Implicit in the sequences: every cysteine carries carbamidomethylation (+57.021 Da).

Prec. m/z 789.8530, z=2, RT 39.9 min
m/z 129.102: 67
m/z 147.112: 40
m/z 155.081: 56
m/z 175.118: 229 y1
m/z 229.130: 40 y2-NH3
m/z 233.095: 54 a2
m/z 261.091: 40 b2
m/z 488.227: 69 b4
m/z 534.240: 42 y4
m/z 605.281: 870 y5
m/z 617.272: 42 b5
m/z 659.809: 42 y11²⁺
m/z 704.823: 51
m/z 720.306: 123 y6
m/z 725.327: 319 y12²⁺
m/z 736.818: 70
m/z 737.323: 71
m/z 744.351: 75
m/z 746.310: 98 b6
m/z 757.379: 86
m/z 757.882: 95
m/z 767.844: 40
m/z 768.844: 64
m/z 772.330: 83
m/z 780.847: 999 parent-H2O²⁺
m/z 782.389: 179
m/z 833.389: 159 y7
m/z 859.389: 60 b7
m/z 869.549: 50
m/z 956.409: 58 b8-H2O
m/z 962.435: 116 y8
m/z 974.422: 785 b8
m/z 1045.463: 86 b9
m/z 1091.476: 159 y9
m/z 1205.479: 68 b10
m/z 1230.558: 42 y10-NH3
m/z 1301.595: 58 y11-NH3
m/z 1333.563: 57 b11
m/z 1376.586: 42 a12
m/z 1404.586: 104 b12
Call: EMAREELDACQAR
Probability correct: 0.99
Modifications: only the fixed ones
Elemental formula: C61H103N21O24S2
Calculated mass: 1577.6926 Da
Error: -0.7 ppm
Bonds covered: 11 of 12
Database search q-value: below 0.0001
Protein: Peptide chain release factor 1 (prfA, A0A412XTP8)
Organism: Bacteroides intestinalis

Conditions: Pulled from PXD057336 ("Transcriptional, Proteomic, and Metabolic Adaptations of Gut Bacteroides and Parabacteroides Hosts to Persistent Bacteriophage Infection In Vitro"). Proteolysis: trypsin. Instrument: Orbitrap Exploris 480; fragmentation: HCD.